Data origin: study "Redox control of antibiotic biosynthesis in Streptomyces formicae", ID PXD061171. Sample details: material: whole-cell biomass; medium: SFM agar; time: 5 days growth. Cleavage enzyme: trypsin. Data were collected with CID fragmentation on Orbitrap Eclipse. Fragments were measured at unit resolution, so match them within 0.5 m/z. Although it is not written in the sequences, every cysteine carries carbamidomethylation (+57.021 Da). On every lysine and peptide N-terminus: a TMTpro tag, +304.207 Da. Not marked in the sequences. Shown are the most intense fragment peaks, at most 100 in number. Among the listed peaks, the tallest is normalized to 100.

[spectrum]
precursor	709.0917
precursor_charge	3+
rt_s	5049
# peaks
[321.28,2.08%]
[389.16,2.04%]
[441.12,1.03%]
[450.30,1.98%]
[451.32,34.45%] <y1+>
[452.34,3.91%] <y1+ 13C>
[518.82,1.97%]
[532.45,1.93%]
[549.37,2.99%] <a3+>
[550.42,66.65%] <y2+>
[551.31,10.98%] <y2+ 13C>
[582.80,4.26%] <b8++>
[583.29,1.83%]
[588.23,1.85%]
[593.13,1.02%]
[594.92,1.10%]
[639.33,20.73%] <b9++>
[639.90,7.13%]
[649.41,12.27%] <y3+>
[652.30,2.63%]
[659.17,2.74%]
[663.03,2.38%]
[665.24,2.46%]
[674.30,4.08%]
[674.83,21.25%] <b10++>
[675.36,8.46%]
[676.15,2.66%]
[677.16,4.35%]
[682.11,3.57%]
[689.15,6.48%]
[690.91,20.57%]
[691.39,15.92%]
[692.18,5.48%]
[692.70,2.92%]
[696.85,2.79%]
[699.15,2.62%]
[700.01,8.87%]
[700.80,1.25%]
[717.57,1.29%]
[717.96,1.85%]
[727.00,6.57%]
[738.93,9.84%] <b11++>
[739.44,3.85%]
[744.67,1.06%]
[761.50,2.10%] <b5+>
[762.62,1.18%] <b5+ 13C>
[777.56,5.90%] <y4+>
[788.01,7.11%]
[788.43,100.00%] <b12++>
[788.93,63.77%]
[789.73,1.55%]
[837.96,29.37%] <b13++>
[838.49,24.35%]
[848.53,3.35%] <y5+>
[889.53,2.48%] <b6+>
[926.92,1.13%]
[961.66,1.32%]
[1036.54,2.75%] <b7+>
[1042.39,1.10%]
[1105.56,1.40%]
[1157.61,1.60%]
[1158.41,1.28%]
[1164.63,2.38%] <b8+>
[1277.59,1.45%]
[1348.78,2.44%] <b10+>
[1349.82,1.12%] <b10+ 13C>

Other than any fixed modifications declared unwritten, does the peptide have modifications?
No modifications to list.

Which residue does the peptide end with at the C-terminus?
K, lysine.

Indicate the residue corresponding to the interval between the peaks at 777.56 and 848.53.
Observed 70.97, residue mass 71.04, matched to alanine (A).

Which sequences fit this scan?
SGQLAQFQLAQVVK, probability 0.99

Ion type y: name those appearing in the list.
y1, y2, y3, y4 and y5.